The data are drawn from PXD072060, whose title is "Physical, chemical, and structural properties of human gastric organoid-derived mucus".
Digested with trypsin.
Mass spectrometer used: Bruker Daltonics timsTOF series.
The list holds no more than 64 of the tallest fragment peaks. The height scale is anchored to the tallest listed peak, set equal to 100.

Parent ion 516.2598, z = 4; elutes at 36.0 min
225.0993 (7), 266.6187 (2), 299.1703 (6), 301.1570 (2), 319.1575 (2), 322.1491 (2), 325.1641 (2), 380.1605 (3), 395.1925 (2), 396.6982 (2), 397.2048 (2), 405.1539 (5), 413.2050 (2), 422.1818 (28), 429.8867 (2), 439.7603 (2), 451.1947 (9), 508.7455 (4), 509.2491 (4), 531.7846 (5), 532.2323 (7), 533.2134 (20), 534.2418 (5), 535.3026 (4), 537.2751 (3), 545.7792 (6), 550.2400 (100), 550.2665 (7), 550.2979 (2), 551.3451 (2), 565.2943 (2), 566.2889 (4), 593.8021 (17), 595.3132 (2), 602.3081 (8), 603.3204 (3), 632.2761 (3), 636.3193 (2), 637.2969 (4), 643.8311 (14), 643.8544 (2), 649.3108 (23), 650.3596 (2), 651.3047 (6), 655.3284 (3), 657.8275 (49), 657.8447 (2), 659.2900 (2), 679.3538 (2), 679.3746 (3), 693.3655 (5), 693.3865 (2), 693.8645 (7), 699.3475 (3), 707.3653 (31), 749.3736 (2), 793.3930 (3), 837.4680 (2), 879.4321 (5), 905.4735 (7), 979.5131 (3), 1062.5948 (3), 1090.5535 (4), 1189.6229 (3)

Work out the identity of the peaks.
422.1818 y3, 550.2400 y4, 649.3108 y5, 325.1641 y5^2+, 225.0993 b2, 322.1491 b3, 451.1947 b4, 550.2665 b5, 637.2969 b6, 879.4321 b8, 508.7455 b9^2+, 565.2943 b10^2+, 593.8021 b11^2+, 657.8275 b12^2+, 707.3653 b13^2+, 405.1539 y3-17, 532.2323 y4-18, 533.2134 y4-17, 266.6187 y4-18^2+, 632.2761 y5-17, 299.1703 int LGQ, 413.2050 int PEVS, 655.3284 int PEVSIE, 509.2491 b9^2+ 13C

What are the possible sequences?
SHPEVSIEHLGQVVQC(cam)SR, 0.99

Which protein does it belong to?
Mucin-5AC (MUC5AC, P98088, Homo sapiens), residues 1796 to 1813.